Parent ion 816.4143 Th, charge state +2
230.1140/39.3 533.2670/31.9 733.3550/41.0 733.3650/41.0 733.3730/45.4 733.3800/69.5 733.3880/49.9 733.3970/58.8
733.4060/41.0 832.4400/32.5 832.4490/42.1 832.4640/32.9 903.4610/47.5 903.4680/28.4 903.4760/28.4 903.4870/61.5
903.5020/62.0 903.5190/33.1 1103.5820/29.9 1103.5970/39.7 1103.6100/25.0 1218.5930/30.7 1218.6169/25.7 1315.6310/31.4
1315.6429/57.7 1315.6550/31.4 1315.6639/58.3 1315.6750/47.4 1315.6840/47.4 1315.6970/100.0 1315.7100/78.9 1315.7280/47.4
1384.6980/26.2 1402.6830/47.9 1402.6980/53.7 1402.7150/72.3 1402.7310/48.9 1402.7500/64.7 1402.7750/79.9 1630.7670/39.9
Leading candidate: TQSPDSLAVSLGERAT (0.99)
Modifications: none
Molecular formula: C67H114N20O27
Monoisotopic mass: 1630.8162 Da
Matched intensity: 24%
Bonds covered: 8 of 15
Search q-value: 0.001
Species: Homo sapiens
Observed mass: 1630.814 Da
Ion assignments:
- y5, 533.27
- y7, 733.38
- y8, 832.45
- y9, 903.49
- y11, 1103.61
- y12, 1218.62
- y13, 1315.68
- y14, 1402.72
- b2, 230.11
- y14-H2O, 1384.70

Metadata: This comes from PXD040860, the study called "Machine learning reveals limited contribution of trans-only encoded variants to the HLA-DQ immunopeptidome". The sample is from Homo sapiens. The sample: run type: fraction series; strain: IHW09052; material: HLA-homozygous B lymphoblastoid cells; medium: RPMI with 15% fetal bovine serum and sodium pyruvate; extract: HLA-DQ-bound peptides (SPVL3 antibody affinity eluate); fraction: RP-HPLC fraction 21. The peptides were analyzed without enzymatic digestion. Mass spectrometer used: TripleTOF 5600.